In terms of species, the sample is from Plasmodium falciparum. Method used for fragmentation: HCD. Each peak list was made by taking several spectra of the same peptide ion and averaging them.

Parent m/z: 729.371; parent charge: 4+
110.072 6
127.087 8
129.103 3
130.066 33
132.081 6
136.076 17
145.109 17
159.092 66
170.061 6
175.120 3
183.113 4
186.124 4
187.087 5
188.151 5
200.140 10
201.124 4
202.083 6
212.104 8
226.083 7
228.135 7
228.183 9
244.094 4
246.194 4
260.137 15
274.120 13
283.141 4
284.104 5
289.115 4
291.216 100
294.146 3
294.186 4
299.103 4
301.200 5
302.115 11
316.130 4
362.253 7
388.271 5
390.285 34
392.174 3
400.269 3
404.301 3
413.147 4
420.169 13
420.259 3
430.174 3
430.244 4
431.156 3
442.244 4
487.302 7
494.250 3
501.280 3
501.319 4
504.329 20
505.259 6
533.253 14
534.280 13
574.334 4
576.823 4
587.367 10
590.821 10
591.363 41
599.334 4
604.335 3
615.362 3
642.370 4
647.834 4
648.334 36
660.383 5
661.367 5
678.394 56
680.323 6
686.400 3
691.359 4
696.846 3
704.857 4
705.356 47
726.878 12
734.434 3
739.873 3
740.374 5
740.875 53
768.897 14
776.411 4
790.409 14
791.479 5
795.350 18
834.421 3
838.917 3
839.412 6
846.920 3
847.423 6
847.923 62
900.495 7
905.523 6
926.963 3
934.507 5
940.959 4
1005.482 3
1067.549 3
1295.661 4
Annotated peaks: 291.216 y1, 159.092 imm W, 847.923 b12^2, 678.394 y5, 740.875 b10^2, 705.356 b9^2, 591.363 y4, 648.334 b8^2, 390.285 y2, 504.329 y3, 795.350 b5, 145.109 tag ion, 260.137 b1, 533.253 b3, 790.409 b11^2, 420.169 b2, 274.120 internal C[+57.0215]L, 534.280 b6^2, 302.115 internal DW, 200.140 internal NL-28, 590.821 b7^2, 226.083 internal EN-18, 487.302 y3-17, 228.135 internal NL, 839.412 b12-17^2, 202.083 internal SN, 505.259 a3, 905.523 y7, 680.323 b4, 791.479 y6, 661.367 y5-17, 660.383 y5-18, 413.147 internal DWE-18, 244.094 internal EN, 183.113 internal LS-18, 201.124 internal LS, 940.959 b13^2, 316.130 internal WE, 574.334 y4-17, 501.319 internal DK[+144.1021]L, 289.115 internal SSN, 1295.661 b8, 392.174 a2, 615.362 internal K[+144.1021]LDN, 430.174 internal WEN, 1005.482 b14^2, 696.846 b9-17^2, 1067.549 b6, 838.917 b12-18^2, 431.156 internal DWE
Call: [+144.1021]-DC[+57.0215]LFDK[+144.1021]LDNAVDWENLSSNVK[+144.1021] (prob. 0.99)
Modifications: an iTRAQ 4-plex tag on the N-terminus, carbamidomethylation on C2, an iTRAQ 4-plex tag on K6 and an iTRAQ 4-plex tag on K21
Formula: C119[13C]9H200N31[15N]3O41S
Calculated monoisotopic mass: 2913.4544 Da
Backbone bonds with an ion: 20 of 20
Residues the ladder does not order: none